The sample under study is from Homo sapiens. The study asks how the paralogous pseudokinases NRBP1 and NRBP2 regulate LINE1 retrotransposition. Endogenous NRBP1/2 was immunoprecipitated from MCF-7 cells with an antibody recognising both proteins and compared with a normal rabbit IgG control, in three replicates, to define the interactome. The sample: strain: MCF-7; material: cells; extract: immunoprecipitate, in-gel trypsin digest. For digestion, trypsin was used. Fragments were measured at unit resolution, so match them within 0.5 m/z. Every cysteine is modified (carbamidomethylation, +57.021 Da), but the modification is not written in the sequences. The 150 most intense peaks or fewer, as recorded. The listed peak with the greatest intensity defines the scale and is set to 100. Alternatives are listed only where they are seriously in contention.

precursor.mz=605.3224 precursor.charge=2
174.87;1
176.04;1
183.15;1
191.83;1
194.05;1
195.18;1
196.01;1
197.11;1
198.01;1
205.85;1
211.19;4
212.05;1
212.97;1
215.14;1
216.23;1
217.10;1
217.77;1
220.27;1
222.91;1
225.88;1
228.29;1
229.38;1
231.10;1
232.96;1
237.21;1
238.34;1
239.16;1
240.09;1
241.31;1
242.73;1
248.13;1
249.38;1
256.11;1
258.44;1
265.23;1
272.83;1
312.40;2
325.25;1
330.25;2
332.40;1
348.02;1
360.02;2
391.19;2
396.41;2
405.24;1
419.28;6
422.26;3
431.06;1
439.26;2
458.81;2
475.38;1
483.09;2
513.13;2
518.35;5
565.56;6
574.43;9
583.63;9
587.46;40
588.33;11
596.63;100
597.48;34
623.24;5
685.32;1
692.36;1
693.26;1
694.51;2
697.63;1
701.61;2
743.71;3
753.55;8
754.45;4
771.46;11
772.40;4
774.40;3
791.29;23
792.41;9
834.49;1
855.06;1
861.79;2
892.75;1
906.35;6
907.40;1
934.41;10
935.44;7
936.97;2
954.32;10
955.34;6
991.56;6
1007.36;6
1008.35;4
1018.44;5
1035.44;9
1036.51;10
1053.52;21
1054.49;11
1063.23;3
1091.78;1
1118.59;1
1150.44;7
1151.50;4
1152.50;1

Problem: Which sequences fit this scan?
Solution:
1) RVYPAPSYTR (confidence 0.99)

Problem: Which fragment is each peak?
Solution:
  596.63 prec-H2O++
  587.46 b5+
  791.29 y7+
  1053.52 y9+
  1054.49 y9+ 13C
  771.46 b7+
  588.33 b5+ 13C
  934.41 b8+
  954.32 y8+
  1036.51 y9-NH3+
  1035.44 b9+
  792.41 y7+ 13C
  935.44 b8+ 13C
  419.28 b3+
  906.35 a8+
  955.34 y8+ 13C
  623.24 y5+
  1018.44 b9-NH3+
  772.40 b7+ 13C
  422.26 y3-NH3+
  774.40 y7-NH3+
  439.26 y3+

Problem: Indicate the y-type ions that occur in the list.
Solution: y3, y5, y7, y8 and y9.